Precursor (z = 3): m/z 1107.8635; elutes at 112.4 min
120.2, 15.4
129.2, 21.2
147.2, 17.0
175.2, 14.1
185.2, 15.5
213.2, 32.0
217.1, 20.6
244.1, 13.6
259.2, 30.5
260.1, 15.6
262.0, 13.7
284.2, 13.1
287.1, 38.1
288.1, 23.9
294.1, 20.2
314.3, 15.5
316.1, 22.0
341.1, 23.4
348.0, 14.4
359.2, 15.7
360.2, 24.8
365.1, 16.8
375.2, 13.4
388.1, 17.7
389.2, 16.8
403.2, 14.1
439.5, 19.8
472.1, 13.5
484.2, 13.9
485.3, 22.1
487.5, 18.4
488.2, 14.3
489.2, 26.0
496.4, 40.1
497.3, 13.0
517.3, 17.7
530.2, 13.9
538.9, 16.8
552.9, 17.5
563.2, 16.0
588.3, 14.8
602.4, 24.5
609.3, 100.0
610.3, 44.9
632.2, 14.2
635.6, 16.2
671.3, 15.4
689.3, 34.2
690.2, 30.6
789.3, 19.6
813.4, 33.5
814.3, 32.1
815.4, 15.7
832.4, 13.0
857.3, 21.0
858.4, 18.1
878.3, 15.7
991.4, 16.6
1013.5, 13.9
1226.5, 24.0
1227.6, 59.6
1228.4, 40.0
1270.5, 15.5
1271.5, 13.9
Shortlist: {"C(+57.02)TKPGGYNLIVAAMDTPDFPC(+57.02)TVGFPFAFK": "strong"}
Modifications: carbamidomethylation on C1 and carbamidomethylation on C21
Elemental formula: C153H225N35O42S3
Observed mass: 3320.569 Da
Order not shown by the fragments: C1-T2, K3-N8, A12-F19, P20-C21, T22-V23, G24-F25, P26-F27
Annotated peaks: 609.3 y5, 610.3 y5 iso1, 496.4 b9²⁺, 813.4 y7, 602.4 b11²⁺, 294.1 y2, 552.9 b10²⁺, 147.2 y1, 365.1 y3, 991.4 b9, 878.3 b8, 1270.5 y11, 120.2 imm(F), 1013.5 y9, 1271.5 y11 iso1, 262.0 b2, 244.1 b2-H2O or b4²⁺

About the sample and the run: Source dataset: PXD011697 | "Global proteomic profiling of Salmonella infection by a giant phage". The sample under study is from Salmonella phage SPN3US. Sample conditions: material: cells; medium: M9CA medium with glucose. The digest was prepared with trypsin. Data acquired on Orbitrap Fusion Lumos. Expect fragment mass errors of up to 0.5 m/z.